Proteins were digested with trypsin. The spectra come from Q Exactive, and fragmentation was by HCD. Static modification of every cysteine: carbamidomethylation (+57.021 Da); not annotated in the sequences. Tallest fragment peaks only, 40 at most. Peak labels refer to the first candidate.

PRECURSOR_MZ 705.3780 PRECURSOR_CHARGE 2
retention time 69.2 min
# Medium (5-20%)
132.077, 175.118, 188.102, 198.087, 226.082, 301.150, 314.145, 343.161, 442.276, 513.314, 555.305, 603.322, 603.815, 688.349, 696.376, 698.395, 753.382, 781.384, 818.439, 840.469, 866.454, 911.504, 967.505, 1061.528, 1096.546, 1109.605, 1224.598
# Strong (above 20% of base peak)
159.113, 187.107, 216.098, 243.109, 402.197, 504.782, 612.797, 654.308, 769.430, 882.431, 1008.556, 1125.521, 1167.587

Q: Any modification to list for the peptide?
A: No reportable modification.

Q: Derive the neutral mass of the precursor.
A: That works out to 1408.741 Da: (m/z − 1.00728) × 2.

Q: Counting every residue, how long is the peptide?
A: Residue count: 15.

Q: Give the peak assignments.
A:
| m/z | ion |
|---|---|
| 175.118 | y1 |
| 442.276 | y4 |
| 513.314 | y5 |
| 698.395 | y7 |
| 769.430 | y8 |
| 840.469 | y9 |
| 911.504 | y10 |
| 1008.556 | y11 |
| 504.782 | y11++ |
| 1109.605 | y12 |
| 555.305 | y12++ |
| 187.107 | b2 |
| 301.150 | b3 |
| 402.197 | b4 |
| 603.322 | y13-H2O++ |
| 603.815 | y13-NH3++ |
| 159.113 | a2 |
| 696.376 | parent-H2O++ |
| 188.102 | internal-NT-CO |
| 198.087 | internal-NT-H2O |
| 216.098 | internal-NT |

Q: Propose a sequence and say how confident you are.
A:
1. SVNTPAAANAAPVAR | 99%

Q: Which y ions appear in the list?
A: y1, y4, y5, y7, y8, y9, y10, y11 and y12.